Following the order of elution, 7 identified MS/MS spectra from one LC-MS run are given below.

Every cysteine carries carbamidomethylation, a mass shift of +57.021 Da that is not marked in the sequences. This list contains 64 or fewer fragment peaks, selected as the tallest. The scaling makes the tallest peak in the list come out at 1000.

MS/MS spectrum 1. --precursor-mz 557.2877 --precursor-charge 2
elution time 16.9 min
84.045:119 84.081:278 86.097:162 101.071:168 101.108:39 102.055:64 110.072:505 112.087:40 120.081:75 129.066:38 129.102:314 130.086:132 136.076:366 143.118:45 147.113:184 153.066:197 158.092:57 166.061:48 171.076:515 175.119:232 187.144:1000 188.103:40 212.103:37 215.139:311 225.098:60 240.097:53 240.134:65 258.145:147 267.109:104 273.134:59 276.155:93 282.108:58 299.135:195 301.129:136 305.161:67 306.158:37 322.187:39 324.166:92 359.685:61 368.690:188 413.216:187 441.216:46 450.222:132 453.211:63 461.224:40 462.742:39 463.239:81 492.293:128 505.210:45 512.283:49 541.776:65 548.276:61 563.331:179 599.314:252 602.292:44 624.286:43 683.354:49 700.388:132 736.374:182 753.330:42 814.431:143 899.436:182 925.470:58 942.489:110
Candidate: TLYHSVHEK
How sure: 99%
Explained peaks: 84.045: immonium E-H2O | 84.081: immonium K-NH3 | 86.097: immonium L/I | 101.108: immonium K | 102.055: immonium E | 110.072: immonium H | 129.102: y(1)-H2O | 130.086: y(1)-NH3 | 136.076: immonium Y | 147.113: y(1) | 187.144: a(2) | 215.139: b(2) | 225.098: internal-HS | 258.145: y(2)-H2O | 267.109: internal-HE | 273.134: internal-YH-CO | 276.155: y(2) | 301.129: internal-YH | 306.158: internal-HSV-H2O | 324.166: internal-HSV | 359.685: y(6)-H2O++ | 368.690: y(6)++ | 413.216: y(3) | 441.216: y(7)-H2O++ | 450.222: y(7)++ | 453.211: internal-SVHE | 461.224: internal-HSVH | 512.283: y(4) | 599.314: y(5) | 602.292: b(5) | 683.354: b(6)-H2O | 736.374: y(6) | 899.436: y(7)

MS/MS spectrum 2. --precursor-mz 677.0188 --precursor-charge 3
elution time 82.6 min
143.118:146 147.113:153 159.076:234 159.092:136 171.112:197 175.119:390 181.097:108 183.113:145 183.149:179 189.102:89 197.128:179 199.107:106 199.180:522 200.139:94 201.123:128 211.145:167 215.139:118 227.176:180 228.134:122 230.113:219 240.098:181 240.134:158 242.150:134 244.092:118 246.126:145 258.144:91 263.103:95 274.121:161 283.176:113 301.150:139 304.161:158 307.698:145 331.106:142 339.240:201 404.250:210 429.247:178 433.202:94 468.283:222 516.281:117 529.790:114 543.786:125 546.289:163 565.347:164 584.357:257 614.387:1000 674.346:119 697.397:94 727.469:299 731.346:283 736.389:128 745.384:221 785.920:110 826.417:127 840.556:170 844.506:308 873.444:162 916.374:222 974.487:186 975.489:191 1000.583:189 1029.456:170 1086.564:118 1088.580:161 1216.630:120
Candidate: AVGINKNDYLQYLDM[Oxidation]KK
How sure: 90%
Explained peaks: 143.118: a(2) | 147.113: y(1) | 171.112: b(2) | 200.139: a(3) | 228.134: b(3) | 283.176: b(6)-H2O++ | 565.347: b(6)-H2O | 697.397: b(7) | 975.489: b(9) | 1088.580: b(10) | 1216.630: b(11)

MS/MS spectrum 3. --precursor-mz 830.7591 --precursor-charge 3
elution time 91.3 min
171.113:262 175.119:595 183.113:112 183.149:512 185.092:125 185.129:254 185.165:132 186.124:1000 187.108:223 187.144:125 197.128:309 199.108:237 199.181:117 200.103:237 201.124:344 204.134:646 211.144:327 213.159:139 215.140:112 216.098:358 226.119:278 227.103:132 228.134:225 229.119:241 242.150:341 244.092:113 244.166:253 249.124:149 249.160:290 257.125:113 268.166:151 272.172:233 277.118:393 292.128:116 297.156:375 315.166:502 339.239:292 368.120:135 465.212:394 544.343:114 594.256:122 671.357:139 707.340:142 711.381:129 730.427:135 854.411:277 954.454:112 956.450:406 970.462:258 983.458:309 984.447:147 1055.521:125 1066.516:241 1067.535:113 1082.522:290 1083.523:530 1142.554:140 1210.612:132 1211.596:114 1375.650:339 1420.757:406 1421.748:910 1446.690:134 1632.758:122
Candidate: LQDNVREDLYEAADKWVAAVGK
How sure: 90%
Explained peaks: 186.124: y(2)-H2O | 187.108: y(2)-NH3 | 204.134: y(2) | 242.150: b(2) | 544.343: y(6) | 730.427: y(7) | 970.462: b(8) | 1066.516: b(9)-NH3 | 1067.535: y(19)++ | 1083.523: b(9) | 1375.650: b(11) | 1446.690: b(12) | 1632.758: b(14)

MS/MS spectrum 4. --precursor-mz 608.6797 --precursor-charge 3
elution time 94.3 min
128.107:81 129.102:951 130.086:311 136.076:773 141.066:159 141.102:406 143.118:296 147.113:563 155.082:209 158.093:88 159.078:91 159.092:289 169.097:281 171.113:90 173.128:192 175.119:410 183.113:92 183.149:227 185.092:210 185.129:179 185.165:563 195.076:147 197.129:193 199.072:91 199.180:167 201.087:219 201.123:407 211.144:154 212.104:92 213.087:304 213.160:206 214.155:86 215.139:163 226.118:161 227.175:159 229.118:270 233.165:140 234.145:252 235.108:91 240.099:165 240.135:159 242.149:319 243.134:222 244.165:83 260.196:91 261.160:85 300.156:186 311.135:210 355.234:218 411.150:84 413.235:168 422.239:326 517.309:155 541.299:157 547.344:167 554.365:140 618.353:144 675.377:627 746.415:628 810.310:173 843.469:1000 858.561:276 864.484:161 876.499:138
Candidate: QLLVEAIDVPAGTATLGR
How sure: 90%
Explained peaks: 158.093: y(1)-NH3 | 175.119: y(1) | 214.155: a(2) | 226.118: internal-PAG | 242.149: b(2) | 300.156: internal-VEA | 355.234: b(3) | 413.235: y(9)-H2O++ | 422.239: y(9)++ | 517.309: y(5) | 618.353: y(6) | 675.377: y(7) | 746.415: y(8) | 843.469: y(9) | 864.484: b(8)-H2O

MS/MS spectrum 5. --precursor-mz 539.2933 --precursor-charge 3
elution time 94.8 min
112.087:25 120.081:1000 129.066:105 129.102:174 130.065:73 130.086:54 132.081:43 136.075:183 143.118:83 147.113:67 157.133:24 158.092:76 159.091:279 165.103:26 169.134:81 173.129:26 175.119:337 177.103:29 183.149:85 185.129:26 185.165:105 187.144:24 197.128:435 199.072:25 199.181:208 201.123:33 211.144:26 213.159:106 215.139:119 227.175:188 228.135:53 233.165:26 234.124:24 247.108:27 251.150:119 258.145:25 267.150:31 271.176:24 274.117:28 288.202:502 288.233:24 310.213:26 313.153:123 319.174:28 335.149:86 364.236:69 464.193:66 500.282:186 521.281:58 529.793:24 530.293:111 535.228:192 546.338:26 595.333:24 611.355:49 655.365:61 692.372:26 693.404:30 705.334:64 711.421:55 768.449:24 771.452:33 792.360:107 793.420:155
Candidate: IHILSFLSGLAECR
How sure: 99%
Explained peaks: 112.087: immonium R-NH3 | 120.081: immonium F | 158.092: y(1)-NH3 | 175.119: y(1) | 251.150: b(2) | 258.145: internal-LSG | 335.149: y(2) | 364.236: b(3) | 464.193: y(3) | 535.228: y(4) | 546.338: b(5)-H2O | 693.404: b(6)-H2O | 705.334: y(6) | 711.421: b(6) | 792.360: y(7)

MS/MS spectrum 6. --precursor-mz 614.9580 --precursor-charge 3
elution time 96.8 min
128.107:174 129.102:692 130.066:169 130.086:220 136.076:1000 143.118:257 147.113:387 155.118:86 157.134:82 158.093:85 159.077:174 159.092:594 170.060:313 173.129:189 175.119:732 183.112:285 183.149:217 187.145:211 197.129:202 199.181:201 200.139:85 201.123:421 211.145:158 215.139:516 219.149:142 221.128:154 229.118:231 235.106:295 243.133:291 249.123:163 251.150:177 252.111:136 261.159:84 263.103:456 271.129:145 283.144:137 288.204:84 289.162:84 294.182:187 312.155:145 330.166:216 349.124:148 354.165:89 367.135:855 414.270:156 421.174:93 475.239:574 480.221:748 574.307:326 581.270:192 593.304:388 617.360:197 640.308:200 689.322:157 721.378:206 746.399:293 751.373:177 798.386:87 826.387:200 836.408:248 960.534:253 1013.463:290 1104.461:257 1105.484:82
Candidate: EGSLRDWYDFVWNR
How sure: 90%
Explained peaks: 136.076: immonium Y | 158.093: y(1)-NH3 | 159.077: a(2) | 159.092: immonium W | 175.119: y(1) | 289.162: y(2) | 475.239: y(3) | 574.307: y(4) | 640.308: b(6)-H2O | 721.378: y(5) | 826.387: b(7)-H2O | 836.408: y(6) | 1104.461: b(9)-H2O

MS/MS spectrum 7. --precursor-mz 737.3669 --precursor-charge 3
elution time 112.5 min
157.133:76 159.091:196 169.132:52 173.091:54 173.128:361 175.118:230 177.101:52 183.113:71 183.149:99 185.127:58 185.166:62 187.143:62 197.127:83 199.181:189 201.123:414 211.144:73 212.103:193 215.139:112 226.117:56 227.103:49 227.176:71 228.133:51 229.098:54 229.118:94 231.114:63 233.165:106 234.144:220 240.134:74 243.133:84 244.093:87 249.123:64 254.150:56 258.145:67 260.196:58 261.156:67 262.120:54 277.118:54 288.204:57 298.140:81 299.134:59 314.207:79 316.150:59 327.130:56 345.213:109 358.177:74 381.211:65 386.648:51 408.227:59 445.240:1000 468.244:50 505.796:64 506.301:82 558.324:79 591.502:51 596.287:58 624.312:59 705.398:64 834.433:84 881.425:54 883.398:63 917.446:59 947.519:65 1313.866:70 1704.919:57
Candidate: LDSLGLCSVSCALEFIPNSK
How sure: 90%
Explained peaks: 201.123: a(2) | 229.118: b(2) | 234.144: y(2) | 240.134: internal-SLG-H2O | 258.145: internal-SLG | 298.140: b(3)-H2O | 299.134: internal-PNS | 316.150: b(3) | 445.240: y(4) | 468.244: b(5)-H2O | 558.324: y(5) | 624.312: y(11)-H2O++ | 705.398: y(6) | 834.433: y(7) | 947.519: y(8)

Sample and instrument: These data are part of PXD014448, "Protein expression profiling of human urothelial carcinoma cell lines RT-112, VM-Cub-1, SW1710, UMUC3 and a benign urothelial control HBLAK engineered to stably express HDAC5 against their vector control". The biological source of the sample is Homo sapiens. Cells lysed in urea/thiourea/CHAPS buffer, proteins stacked in acrylamide gel, in-gel trypsin digestion; label-free LC-MS on Ultimate 3000 RSLC with 2 h gradient and Q Exactive Plus, data-dependent top10; MaxQuant LFQ. Experimental condition: strain: HBLAK; material: cultured cells; genotype: empty vector control; health: benign urothelial; medium: CnT-Prime epithelial culture medium. Proteolysis was carried out with trypsin. Ion dissociation was performed by HCD.